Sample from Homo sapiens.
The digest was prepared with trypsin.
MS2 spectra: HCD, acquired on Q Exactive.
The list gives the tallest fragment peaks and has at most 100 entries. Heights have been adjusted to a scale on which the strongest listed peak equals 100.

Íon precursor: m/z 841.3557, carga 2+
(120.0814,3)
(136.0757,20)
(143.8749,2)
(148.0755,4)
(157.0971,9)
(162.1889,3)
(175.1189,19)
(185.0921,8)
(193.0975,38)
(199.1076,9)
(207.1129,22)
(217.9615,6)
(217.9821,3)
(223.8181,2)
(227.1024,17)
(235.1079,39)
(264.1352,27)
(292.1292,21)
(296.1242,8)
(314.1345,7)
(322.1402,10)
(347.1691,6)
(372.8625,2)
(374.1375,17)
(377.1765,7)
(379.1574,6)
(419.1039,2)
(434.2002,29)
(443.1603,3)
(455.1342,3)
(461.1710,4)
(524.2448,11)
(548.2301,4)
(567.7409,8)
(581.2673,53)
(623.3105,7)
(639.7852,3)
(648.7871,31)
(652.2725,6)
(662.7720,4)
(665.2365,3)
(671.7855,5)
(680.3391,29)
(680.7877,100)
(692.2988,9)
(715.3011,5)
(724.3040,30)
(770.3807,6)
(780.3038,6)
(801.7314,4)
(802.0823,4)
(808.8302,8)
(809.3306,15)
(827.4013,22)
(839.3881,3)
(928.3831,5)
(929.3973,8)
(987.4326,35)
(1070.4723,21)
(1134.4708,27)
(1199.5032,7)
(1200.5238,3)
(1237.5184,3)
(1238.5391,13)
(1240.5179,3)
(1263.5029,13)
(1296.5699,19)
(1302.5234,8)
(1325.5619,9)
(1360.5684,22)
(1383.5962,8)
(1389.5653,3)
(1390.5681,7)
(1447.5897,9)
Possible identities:
1. YASPEM(ox)C(cam)FVFSD(cam)R (90%)
Modified residues: oxidation on M6, carbamidomethylation on C7 and carbamidomethylation on D12
Elemental formula: C73H104N18O24S2
Precursor error: +3.3 ppm
Explained intensity: 70%
Backbone bonds with an ion: 11 of 12
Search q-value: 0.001
Protein: Adenylosuccinate lyase (ADSL, P30566)
Position in protein: 21-33
Observed mass: 1680.697 Da
Stretches of unproven order: Y1-A2
Assignments:
175.1189,y1
347.1691,y2
434.2002,y3
581.2673,y4
680.3391,y5
827.4013,y6
987.4326,y7
1134.4708,y8
567.7409,y8^2
1263.5029,y9
1360.5684,y10
680.7877,y10^2
1447.5897,y11
724.3040,y11^2
235.1079,b2
322.1402,b3
548.2301,b5
1070.4723,y8-CH4SO
1296.5699,y10-CH4SO
648.7871,y10-CH4SO^2
671.7855,y10-H2O^2
1383.5962,y11-CH4SO
715.3011,y11-H2O^2
207.1129,a2
157.0971,int(SP-CO)
185.0921,int(SP)
199.1076,int(PE-CO)
227.1024,int(PE)
296.1242,int(SPE-H2O)
314.1345,int(SPE)
374.1375,int(PEM(ox))
461.1710,int(SPEM(ox))
780.3038,int(PEM(ox)C(cam)FV)
120.0814,Imm-F
136.0757,Imm-Y